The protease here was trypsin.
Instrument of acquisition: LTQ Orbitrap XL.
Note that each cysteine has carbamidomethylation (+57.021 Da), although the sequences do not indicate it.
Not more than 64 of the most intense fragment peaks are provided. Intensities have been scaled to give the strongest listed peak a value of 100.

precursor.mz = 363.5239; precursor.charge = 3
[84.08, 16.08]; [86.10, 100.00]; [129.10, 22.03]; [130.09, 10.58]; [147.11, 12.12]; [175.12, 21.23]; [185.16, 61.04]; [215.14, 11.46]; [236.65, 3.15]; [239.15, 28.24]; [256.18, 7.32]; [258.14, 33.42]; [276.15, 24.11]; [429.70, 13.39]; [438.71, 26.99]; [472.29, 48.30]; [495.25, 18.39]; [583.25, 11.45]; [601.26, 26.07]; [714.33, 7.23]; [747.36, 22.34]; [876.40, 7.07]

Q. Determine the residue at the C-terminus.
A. It is lysine (K).

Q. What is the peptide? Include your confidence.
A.
1. VIEAERDEK: 99%

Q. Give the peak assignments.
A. 84.08 (imm. K-NH3); 86.10 (imm. L/I); 129.10 (y1-H2O); 130.09 (y1-NH3); 147.11 (y1); 185.16 (a2); 258.14 (y2-H2O); 276.15 (y2); 429.70 (y7-H2O 2+); 438.71 (y7 2+); 495.25 (y8 2+); 747.36 (y6); 876.40 (y7)

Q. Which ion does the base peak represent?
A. You are looking at imm. L/I at m/z 86.10, which corresponds to the immonium ion of leucine or isoleucine.

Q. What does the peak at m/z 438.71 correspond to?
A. Peak m/z 438.71 -> y7 2+: the last 7 residues (EAERDEK), charge 2+.